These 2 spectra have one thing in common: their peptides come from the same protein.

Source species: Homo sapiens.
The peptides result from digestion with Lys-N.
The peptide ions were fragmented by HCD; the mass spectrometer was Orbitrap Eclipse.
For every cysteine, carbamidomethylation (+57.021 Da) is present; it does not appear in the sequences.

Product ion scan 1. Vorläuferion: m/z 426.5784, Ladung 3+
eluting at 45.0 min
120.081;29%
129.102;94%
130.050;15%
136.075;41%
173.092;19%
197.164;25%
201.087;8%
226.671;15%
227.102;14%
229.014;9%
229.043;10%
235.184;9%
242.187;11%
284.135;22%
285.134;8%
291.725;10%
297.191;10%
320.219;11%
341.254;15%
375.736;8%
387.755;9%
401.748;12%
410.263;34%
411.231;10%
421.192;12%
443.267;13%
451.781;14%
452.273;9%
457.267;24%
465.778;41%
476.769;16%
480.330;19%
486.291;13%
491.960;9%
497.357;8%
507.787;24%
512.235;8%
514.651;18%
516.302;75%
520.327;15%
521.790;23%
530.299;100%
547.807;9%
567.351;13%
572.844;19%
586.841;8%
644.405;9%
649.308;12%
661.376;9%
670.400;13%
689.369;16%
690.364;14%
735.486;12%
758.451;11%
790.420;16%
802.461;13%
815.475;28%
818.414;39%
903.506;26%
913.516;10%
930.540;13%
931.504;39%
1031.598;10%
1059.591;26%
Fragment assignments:
242.187  b2 +KL
320.219  b5²⁺ +QLR
401.748  b6²⁺ +Y
930.540  b7 +Q
465.778  b7²⁺
1059.591  b8 +E
530.299  b8²⁺
586.841  b9²⁺ +I
913.516  b7-NH3
457.267  b7-NH3²⁺
521.790  b8-NH3²⁺
1031.598  a8
136.075  imm Y
Candidates: {"KLQLRYQEIS": 0.99}
Looks chimeric with: KRVLIAAHGNSLRGIV, 4+, precursor 426.76. Ions: b4 497.357, y6 644.405, y7 758.451, y8 815.475

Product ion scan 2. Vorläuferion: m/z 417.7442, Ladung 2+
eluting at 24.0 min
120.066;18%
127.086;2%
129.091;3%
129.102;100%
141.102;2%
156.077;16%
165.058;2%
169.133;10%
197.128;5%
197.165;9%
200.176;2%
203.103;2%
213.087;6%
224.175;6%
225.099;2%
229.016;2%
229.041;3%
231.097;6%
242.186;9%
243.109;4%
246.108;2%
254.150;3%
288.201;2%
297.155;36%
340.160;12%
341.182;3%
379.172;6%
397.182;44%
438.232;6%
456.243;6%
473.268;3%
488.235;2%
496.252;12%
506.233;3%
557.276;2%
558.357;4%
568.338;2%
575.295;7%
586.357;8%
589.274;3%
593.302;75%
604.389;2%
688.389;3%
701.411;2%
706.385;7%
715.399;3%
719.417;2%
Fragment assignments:
156.077  y1 +H
243.109  y2 +S
340.160  y3 +P
397.182  y4 +G
496.252  y5 +V
593.302  y6 +P
297.155  y6²⁺
706.385  y7 +L
242.186  b2 +KL
225.099  y2-H2O
379.172  y4-H2O
575.295  y6-H2O
224.175  b2-H2O
169.133  internal PV-CO
197.128  internal PV
254.150  internal PVG
341.182  internal VGPS
438.232  internal PVGPS
Candidates: {"KLPVGPSH": 0.99}

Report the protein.
NADH dehydrogenase [ubiquinone] 1 alpha subcomplex subunit 7 (NDUFA7, O95182).

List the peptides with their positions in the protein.
KLQLRYQEIS (23-32), KLPVGPSH (40-47).

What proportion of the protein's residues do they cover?
They cover 18 of 113 residues (16%).